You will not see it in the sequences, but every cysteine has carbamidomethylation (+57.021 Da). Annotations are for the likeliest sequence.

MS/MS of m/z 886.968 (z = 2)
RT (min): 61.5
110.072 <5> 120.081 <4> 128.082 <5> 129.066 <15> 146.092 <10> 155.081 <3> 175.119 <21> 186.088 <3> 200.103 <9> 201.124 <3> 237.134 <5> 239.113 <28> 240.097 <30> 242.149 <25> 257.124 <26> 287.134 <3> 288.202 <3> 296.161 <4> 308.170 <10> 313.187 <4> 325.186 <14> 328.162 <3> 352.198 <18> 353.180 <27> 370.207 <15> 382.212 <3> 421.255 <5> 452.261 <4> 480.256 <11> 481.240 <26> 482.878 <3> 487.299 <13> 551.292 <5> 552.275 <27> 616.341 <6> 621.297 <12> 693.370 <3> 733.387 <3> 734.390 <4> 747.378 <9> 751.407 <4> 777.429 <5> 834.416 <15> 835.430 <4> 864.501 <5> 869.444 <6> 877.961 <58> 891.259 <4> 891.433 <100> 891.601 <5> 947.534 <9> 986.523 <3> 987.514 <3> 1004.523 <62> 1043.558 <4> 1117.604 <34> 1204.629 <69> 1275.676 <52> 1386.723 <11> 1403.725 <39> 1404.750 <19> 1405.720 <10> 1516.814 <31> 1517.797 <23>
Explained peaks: y1 +R (175.12), y2 +L (288.20), y4 +QA (487.30), y5 +E (616.34), y6 +M (747.38), y7 +S (834.42), y8 +G (891.43), y9 +L (1004.52), y10 +L (1117.60), y11 +S (1204.63), y12 +A (1275.68), y13 +Q (1403.73), y14 +I (1516.81), b2 +QQ (257.12), b3 +I (370.21), y9-H2O (986.52), y13-NH3 (1386.72), y13-H2O^2 (693.37), b2-H2O (239.11), b2-NH3 (240.10), b3-H2O (352.20), b3-NH3 (353.18), b4-H2O (480.26), b4-NH3 (481.24), b5-H2O (551.29), b5-NH3 (552.28), b7-H2O (751.41), b8-H2O (864.50), prec-H2O^2 (877.96), int QA (200.10), int SL (201.12), int QI (242.15), int QAS (287.13), int IQA (313.19)
Interpretation: QQIQASLLGSMEQALR, secure
Molecular formula: C74H129N23O25S | Cleavages seen: 13 of 15 | Source protein: Hexokinase-3 (HK3, P52790) | Residues: 48-63 | Protein's organism: Homo sapiens | Neutral mass: 1771.921 Da | Residues the ladder does not order: Q13-A14

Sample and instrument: Material from Homo sapiens was analysed. The fragmentation method was HCD.